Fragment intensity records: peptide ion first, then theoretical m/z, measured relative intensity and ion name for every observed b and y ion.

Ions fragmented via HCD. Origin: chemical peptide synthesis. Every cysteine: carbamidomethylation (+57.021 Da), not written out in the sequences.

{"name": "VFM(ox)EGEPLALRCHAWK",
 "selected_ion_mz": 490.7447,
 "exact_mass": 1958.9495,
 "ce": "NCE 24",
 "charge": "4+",
 "ms2": {"147.113": [4, "y1"], "247.144": [9, "b2"], "333.192": [2, "y2"], "347.852": [2, "y8+++"], "394.180": [4, "b3"], "404.229": [1, "y3"], "417.897": [75, "y10+++"], "429.214": [3, "y6++"], "479.919": [2, "y12+++"], "485.756": [9, "y7++"], "521.274": [37, "y8++"], "523.222": [6, "b4"], "571.945": [34, "y14+++"], "577.816": [16, "y9++"], "580.244": [10, "b5"], "620.968": [19, "y15+++"], "626.343": [100, "y10++"], "630.326": [3, "b11++"], "690.864": [2, "y11++"], "709.286": [11, "b6"], "719.375": [11, "y12++"], "783.896": [7, "y13++"], "806.339": [2, "b7"]}}

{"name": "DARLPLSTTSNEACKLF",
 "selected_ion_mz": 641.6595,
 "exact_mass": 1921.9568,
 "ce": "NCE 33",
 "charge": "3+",
 "ms2": {"166.086": [100, "y1"], "187.071": [3, "b2"], "228.632": [1, "b4++"], "277.158": [25, "b5++"], "279.170": [11, "y2"], "333.700": [8, "b6++"], "343.172": [13, "b3"], "377.216": [8, "b7++"], "407.265": [18, "y3"], "427.740": [3, "b8++"], "441.213": [1, "y7++"], "456.257": [36, "b4"], "478.264": [1, "b9++"], "553.309": [2, "b5"], "567.296": [13, "y4"], "638.333": [9, "y5"], "643.323": [12, "b12++"], "666.393": [45, "b6"], "678.841": [2, "b13++"], "734.361": [1, "y13++"], "753.425": [28, "b7"], "767.376": [6, "y6"], "854.473": [15, "b8"], "879.446": [13, "b16++"], "881.419": [7, "y7"], "955.521": [8, "b9"], "968.451": [7, "y8"], "1042.553": [6, "b10"], "1069.498": [2, "y9"], "1156.596": [3, "b11"], "1285.638": [3, "b12"], "1356.675": [3, "b13"]}}

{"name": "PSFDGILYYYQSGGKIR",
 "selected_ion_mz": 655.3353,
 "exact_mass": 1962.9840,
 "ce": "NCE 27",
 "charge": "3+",
 "ms2": {"175.119": [15, "y1"], "185.092": [49, "b2"], "265.674": [3, "y5++"], "288.203": [8, "y2"], "309.190": [11, "y6++"], "332.160": [7, "b3"], "373.219": [11, "y7++"], "416.298": [2, "y3"], "447.187": [33, "b4"], "454.751": [29, "y8++"], "473.319": [8, "y4"], "504.209": [7, "b5"], "530.341": [39, "y5"], "536.283": [29, "y9++"], "617.293": [31, "b6"], "617.373": [100, "y6"], "617.814": [34, "y10++"], "674.356": [51, "y11++"], "730.377": [43, "b7"], "730.898": [12, "y12++"], "745.432": [72, "y7"], "759.409": [45, "y13++"], "816.923": [41, "y14++"], "838.901": [1, "b15++"], "890.457": [73, "y15++"], "893.440": [39, "b8"], "895.443": [5, "b16++"], "908.495": [65, "y8"], "933.973": [79, "y16++"], "1056.504": [21, "b9"], "1071.558": [40, "y9"], "1219.567": [3, "b10"], "1234.621": [23, "y10"], "1347.706": [12, "y11"]}}

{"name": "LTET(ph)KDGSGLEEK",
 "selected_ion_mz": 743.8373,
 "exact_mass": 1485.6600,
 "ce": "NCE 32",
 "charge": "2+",
 "ms2": {"147.113": [49, "y1"], "215.139": [28, "b2"], "276.155": [56, "y2"], "405.198": [22, "y3"], "575.304": [15, "y5"], "662.336": [12, "y6"], "687.295": [30, "y12++"], "719.357": [60, "y7"], "768.318": [20, "b6"], "834.384": [100, "y8"], "962.479": [60, "y9"]}}

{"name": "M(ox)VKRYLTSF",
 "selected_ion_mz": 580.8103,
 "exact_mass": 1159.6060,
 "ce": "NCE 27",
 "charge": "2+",
 "ms2": {"166.086": [41, "y1"], "247.111": [22, "b2"], "253.118": [80, "y2"], "354.166": [29, "y3"], "375.206": [6, "b3"], "404.231": [28, "b6++"], "454.755": [88, "b7++"], "457.758": [20, "y7++"], "467.250": [9, "y4"], "498.271": [100, "b8++"], "531.307": [20, "b4"], "630.313": [3, "y5"], "694.370": [12, "b5"], "786.414": [34, "y6"], "807.455": [65, "b6"], "908.502": [34, "b7"], "914.509": [65, "y7"], "995.534": [8, "b8"], "1013.578": [12, "y8"]}}

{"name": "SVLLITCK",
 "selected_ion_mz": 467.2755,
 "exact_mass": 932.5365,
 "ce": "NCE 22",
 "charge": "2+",
 "ms2": {"147.113": [2, "y1"], "187.108": [56, "b2"], "300.192": [33, "b3"], "307.143": [5, "y2"], "374.225": [25, "y6++"], "408.191": [19, "y3"], "413.276": [11, "b4"], "521.275": [50, "y4"], "526.360": [2, "b5"], "634.359": [50, "y5"], "747.443": [100, "y6"]}}

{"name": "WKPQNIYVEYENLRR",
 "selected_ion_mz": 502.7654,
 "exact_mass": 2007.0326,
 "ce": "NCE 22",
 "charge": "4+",
 "ms2": {"315.182": [1, "b2"], "327.672": [4, "b5++"], "360.193": [2, "y8+++"], "384.214": [7, "b6++"], "414.547": [6, "y9+++"], "425.730": [4, "y6++"], "452.242": [4, "y10+++"], "490.251": [23, "y7++"], "539.786": [49, "y8++"], "540.293": [23, "b4"], "565.293": [10, "y13+++"], "607.992": [15, "y14+++"], "611.981": [3, "b14+++"], "621.317": [100, "y9++"], "654.336": [11, "b5"], "661.332": [4, "b10++"], "677.859": [7, "y10++"], "734.881": [3, "y11++"], "767.420": [5, "b6"]}}

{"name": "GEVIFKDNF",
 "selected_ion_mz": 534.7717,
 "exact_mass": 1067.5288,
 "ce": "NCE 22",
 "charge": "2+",
 "ms2": {"166.086": [11, "y1"], "187.071": [45, "b2"], "280.129": [1, "y2"], "286.140": [64, "b3"], "392.205": [3, "y6++"], "395.156": [1, "y3"], "399.224": [15, "b4"], "441.740": [22, "y7++"], "452.232": [1, "b8++"], "523.251": [16, "y4"], "546.292": [4, "b5"], "670.320": [100, "y5"], "783.404": [86, "y6"], "789.414": [3, "b7"], "882.472": [37, "y7"], "903.457": [13, "b8"]}}

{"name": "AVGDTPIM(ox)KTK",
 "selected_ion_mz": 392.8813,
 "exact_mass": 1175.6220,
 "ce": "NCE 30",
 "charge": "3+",
 "ms2": {"147.113": [29, "y1"], "171.113": [48, "b2"], "248.160": [14, "y2"], "343.161": [6, "b4"], "367.217": [94, "y6++"], "376.255": [13, "y3"], "417.741": [62, "y7++"], "503.766": [43, "y9++"], "523.291": [31, "y4"], "553.300": [8, "y10++"], "636.375": [23, "y5"], "733.428": [100, "y6"], "834.475": [8, "y7"]}}

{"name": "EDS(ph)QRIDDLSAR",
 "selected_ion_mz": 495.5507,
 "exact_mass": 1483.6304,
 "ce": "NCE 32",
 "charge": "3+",
 "ms2": {"167.098": [2, "y3++"], "175.119": [21, "y1"], "223.640": [2, "y4++"], "245.077": [3, "b2"], "246.156": [15, "y2"], "333.188": [100, "y3"], "395.209": [2, "y7++"], "446.272": [51, "y4"], "473.259": [31, "y8++"], "537.289": [11, "y9++"], "561.299": [44, "y5"], "676.326": [43, "y6"], "789.410": [10, "y7"]}}

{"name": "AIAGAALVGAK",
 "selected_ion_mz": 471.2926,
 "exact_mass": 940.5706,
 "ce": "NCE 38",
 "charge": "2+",
 "ms2": {"147.113": [13, "y1"], "185.128": [97, "b2"], "218.150": [9, "y2"], "256.166": [13, "b3"], "275.171": [66, "y3"], "313.187": [25, "b4"], "374.240": [55, "y4"], "384.224": [37, "b5"], "487.324": [23, "y5"], "558.361": [24, "y6"], "629.398": [12, "y7"], "686.420": [45, "y8"], "757.457": [100, "y9"]}}

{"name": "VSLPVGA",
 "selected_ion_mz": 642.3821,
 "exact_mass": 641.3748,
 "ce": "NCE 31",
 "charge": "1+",
 "ms2": {"187.108": [3, "b2"], "246.145": [7, "y3"], "343.198": [100, "y4"], "397.245": [5, "b4"], "456.282": [13, "y5"], "496.313": [2, "b5"]}}